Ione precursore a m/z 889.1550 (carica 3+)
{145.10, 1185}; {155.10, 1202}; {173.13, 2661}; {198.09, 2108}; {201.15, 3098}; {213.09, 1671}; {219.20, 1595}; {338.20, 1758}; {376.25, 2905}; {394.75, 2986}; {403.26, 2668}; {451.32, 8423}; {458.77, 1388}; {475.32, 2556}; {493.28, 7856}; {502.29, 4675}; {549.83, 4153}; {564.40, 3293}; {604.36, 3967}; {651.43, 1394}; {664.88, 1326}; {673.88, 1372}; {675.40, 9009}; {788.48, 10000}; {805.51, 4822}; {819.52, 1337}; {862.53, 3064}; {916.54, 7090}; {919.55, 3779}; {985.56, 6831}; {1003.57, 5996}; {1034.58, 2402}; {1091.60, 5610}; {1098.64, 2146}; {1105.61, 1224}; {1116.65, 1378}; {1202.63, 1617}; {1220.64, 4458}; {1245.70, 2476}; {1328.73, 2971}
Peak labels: 451.32 (y1 +K(+304.21)), 1116.65 (y6), 1245.70 (y7 +E), 675.40 (b3 +(+304.21)-DRV), 338.20 (b3^2+), 788.48 (b4 +L), 394.75 (b4^2+), 916.54 (b5 +Q), 458.77 (b5^2+)
Ranking:
  (+304.21)-DRVLQDFIEEQRAYFK(+304.21), probability 70%
  something unlisted, probability 30%

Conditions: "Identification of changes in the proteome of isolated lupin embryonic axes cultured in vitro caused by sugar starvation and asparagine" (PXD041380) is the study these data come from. Species listed for the study: Lupinus albus and Lupinus mutabilis. The study asks how sugar starvation and asparagine feeding change the proteome of lupin embryonic axes, with a focus on lipid breakdown, peroxisomes and autophagy. Embryonic axes of white lupin and Andean lupin were isolated from imbibed seeds and cultured for 96 h in the dark on Heller medium with or without 60 mM sucrose, each with or without 35 mM asparagine. Proteins were compared by multiplexed iTRAQ labelling in three independent experiments. Recorded for this sample: material: embryonic axes; time: 96 h in vitro culture; medium: Heller medium. Protease used: trypsin. Note that the instrument was Q Exactive.